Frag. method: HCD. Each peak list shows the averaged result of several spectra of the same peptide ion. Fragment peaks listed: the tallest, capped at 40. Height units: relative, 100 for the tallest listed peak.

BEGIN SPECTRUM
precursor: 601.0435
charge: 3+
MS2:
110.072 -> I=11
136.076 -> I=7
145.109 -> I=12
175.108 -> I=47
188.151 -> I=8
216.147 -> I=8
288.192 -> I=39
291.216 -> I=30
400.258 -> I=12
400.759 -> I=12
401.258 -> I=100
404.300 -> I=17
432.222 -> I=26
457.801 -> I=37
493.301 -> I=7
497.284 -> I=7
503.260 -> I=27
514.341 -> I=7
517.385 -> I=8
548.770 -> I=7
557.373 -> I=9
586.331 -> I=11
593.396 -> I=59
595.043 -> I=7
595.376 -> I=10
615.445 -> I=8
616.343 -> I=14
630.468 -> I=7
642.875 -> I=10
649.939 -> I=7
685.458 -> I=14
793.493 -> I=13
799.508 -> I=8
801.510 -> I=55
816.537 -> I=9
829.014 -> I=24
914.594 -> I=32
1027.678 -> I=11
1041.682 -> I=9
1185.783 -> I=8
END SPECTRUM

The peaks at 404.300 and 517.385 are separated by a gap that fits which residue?
Delta = 113.085; match: leucine or isoleucine (L/I) (residue mass 113.084).

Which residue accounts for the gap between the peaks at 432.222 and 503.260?
The two peaks differ by 71.038; this matches alanine (A), residue mass 71.037.

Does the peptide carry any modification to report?
Yes. What should be reported: an iTRAQ 4-plex tag on the N-terminus, an iTRAQ 4-plex tag on K7 and an iTRAQ 4-plex tag on K13.

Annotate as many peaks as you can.
291.22: y1 +K(+144.10), 404.30: y2 +I, 517.39: y3 +L, 630.47: y4 +L, 816.54: y6 +GE, 1185.78: y8 +PK(+144.10), 593.40: y8++, 649.94: y9++ +L, 685.46: y10++ +A, 793.49: y12++ +TD, 216.15: b1 +(+144.10)-A, 432.22: b3 +TD, 503.26: b4 +A, 616.34: b5 +L, 493.30: b7++ +PK(+144.10), 586.33: b9++ +GE, 642.88: b10++ +L, 799.51: y6-NH3, 400.26: y6-NH3++, 188.15: a1, 595.04: p-H2O+++, 145.11: cleaved tag, 400.76: y6-NH3++ 13C, 595.38: p-H2O+++ 13C

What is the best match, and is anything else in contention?
(+144.10)-ATDALPK(+144.10)GELLIK(+144.10) (confidence 99%)